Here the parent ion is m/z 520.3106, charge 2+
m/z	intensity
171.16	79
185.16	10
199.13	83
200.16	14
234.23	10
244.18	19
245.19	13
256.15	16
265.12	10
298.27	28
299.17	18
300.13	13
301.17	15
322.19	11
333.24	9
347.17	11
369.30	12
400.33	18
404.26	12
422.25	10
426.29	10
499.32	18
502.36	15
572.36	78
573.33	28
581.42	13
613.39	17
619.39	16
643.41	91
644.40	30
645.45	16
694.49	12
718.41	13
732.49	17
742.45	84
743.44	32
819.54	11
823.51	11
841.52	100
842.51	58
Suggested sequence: VVVVAPAAGEK (99%)
Calculated monoisotopic mass: 1038.6073 Da | Error: -0.7 ppm | Matched intensity: 69% | Residues whose order the peaks leave open: P6-A7, G9-K11
Matched peaks: a(2) = 171.16, b(2) = 199.13, b(3) = 298.27, y(7)++ = 322.19, y(3) = 333.24, a(4) = 369.30, y(4) = 404.26, y(6) = 572.36, y(6) isotope = 573.33, y(7) = 643.41, y(7) isotope = 644.40, y(8) = 742.45, y(8) isotope = 743.44, y(9)-H2O = 823.51, y(9) = 841.52, y(9) isotope = 842.51

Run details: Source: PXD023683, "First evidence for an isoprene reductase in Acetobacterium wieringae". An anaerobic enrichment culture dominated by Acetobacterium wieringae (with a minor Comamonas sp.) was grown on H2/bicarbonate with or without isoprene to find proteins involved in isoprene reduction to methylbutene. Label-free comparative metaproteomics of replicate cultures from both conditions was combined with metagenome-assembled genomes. The sample: organism: enrichment culture (Acetobacterium wieringae and Comamonas sp.); material: cells; medium: H2/bicarbonate minimal medium; treatment: no isoprene; time: 10 days. Enzyme: trypsin. Instrument: Orbitrap Fusion Lumos (fragmentation by HCD). The fragment scans are low resolution (about ±0.5 m/z).